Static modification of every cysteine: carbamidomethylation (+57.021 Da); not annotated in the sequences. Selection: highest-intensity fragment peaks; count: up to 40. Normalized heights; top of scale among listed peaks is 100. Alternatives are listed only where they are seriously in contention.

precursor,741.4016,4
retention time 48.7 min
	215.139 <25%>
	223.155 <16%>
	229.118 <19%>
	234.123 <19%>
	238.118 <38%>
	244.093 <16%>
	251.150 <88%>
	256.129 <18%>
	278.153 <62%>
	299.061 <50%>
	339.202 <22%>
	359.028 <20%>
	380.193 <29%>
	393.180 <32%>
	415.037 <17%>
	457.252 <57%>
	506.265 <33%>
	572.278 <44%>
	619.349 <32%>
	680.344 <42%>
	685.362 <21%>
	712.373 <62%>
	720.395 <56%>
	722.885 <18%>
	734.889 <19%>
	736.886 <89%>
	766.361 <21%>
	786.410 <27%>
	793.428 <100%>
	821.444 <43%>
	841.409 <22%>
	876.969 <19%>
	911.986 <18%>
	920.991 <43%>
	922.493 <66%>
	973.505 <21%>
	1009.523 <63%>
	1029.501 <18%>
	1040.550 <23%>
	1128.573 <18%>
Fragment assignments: 278.153 y(2), 393.180 y(3), 506.265 y(4), 619.349 y(5), 720.395 y(6), 821.444 y(7), 1009.523 y(9), 251.150 b(2), 380.193 b(3), 922.493 b(8), 680.344 b(11)^2, 736.886 b(12)^2, 793.428 b(13)^2, 920.991 b(16)^2, 911.986 b(16)-H2O^2, 223.155 a(2), 215.139 internal TL, 229.118 internal DL, 238.118 internal PSA-H2O, 256.129 internal PSA
Leading candidate: LHESKDLVHWNLLPSALSTTTLLDMK - 0.99
Mods: none; Calculated monoisotopic mass: 2961.5634 Da; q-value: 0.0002; From protein: Beta-xylosidase (xynB_2, C7GHZ8); Residues: 40-65; Taxon: Roseburia intestinalis; Observed mass: 2961.577 Da; Stretches of unproven order: L1-H2, S4-V8, H9-N11, P14-A16, S18-T19, M25-K26

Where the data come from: The biological material was derived from Roseburia intestinalis L1-82. Sample conditions: strain: L1-82; genome: PRJNA30005; medium: YCFA with 0.5% acetylated galactoglucomannan; time: mid-exponential phase. Enzymatic digestion was performed using trypsin. Instrument used: Q Exactive. Fragmentation used: HCD.